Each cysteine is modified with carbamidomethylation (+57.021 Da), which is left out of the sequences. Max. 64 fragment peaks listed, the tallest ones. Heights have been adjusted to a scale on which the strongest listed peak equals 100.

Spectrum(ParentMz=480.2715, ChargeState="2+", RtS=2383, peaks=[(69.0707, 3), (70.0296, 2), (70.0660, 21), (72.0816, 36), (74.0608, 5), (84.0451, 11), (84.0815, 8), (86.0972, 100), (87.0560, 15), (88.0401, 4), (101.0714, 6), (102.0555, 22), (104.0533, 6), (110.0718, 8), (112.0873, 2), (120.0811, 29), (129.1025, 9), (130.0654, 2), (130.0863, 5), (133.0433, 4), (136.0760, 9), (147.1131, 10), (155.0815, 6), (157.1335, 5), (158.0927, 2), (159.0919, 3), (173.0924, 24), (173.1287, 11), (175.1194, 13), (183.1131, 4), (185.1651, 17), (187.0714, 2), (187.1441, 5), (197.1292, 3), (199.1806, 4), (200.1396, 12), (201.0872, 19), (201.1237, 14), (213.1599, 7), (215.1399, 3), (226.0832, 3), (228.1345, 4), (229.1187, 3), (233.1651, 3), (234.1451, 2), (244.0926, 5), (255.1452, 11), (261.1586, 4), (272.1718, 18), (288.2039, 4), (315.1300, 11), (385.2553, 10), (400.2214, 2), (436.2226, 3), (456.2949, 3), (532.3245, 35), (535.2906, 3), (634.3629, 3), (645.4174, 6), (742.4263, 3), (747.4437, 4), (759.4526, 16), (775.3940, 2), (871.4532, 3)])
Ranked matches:
#1 AENIFLPR	0.99
Theoretical neutral mass: 958.5236 Da; Precursor error: +5.0 ppm; Cleavages seen: 6 of 7; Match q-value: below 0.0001; Measured neutral mass: 958.528 Da
Interpreted peaks:
175.1194 → y1
272.1718 → y2
385.2553 → y3
532.3245 → y4
759.4526 → y6
201.0872 → b2
315.1300 → b3
158.0927 → y1-NH3
255.1452 → y2-NH3
742.4263 → y6-NH3
173.0924 → a2
200.1396 → int(NI-CO)
226.0832 → int(EN-H2O)
228.1345 → int(NI)
233.1651 → int(IF-CO)
244.0926 → int(EN)
261.1586 → int(IF)
70.0660 → imm. P
84.0451 → imm. E-H2O
86.0972 → imm. L/I
87.0560 → imm. N
102.0555 → imm. E
112.0873 → imm. R-NH3
120.0811 → imm. F

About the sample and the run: For digestion, trypsin was used. Fragmentation method: HCD.